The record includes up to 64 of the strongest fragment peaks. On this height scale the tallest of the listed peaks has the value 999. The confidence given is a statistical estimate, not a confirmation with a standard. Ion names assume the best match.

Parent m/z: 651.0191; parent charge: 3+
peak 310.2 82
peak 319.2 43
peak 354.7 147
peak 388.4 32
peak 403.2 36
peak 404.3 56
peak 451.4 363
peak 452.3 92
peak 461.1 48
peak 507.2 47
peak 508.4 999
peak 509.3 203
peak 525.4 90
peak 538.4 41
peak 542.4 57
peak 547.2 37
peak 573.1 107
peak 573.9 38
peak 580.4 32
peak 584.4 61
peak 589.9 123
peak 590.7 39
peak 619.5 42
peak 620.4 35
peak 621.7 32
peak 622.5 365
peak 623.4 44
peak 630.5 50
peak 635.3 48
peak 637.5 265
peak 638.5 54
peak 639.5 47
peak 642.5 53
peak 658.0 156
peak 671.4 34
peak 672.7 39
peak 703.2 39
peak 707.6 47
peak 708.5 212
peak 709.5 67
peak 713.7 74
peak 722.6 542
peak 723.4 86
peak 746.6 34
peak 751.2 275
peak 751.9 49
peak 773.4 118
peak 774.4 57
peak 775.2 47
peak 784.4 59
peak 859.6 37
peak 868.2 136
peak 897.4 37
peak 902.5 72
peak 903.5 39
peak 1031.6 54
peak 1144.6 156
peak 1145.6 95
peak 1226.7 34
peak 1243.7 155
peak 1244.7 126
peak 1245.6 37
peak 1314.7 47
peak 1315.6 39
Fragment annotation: 451.4 y1; 508.4 y2; 637.5 y3; 319.2 y3^2; 708.5 y4; 354.7 y4^2; 404.3 y5^2; 525.4 y7^2; 589.9 y8^2; 703.2 y10^2; 746.6 y11^2; 868.2 y13^2; 403.2 b3; 547.2 b5; 773.4 b7; 1031.6 b9; 1144.6 b10; 573.1 b10^2; 1243.7 b11; 622.5 b11^2; 1314.7 b12; 658.0 b12^2; 722.6 b13^2; 751.2 b14^2; 619.5 y3-H2O; 452.3 y1 M+1; 509.3 y2 M+1; 638.5 y3 M+1; 709.5 y4 M+1; 774.4 b7 M+1; 1145.6 b10 M+1; 1244.7 b11 M+1; 1315.6 b12 M+1
Leading candidate: SEWGSLLEELVAEGK(tmtpro)
Confidence: very strong
Competing matches: none in contention
Elemental formula: C81[13C]7H140N18[15N]2O29 | Calculated monoisotopic mass: 1950.0271 Da | Matched intensity: 78% | Protein match: ATP-dependent 6-phosphofructokinase, liver type (PFKL, P17858) | Residues: 130-144 | Measured neutral mass: 1950.035 Da | Residues whose order the peaks leave open: S1-E2

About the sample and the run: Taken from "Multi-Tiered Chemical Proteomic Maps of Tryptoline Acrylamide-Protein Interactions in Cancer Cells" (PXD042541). Species: Homo sapiens. Sample conditions: strain: Ramos; material: cells. Peptides were generated by digestion with trypsin. MS2 fragmentation method: CID. Fragment masses are of low resolution, good to about 0.5 m/z.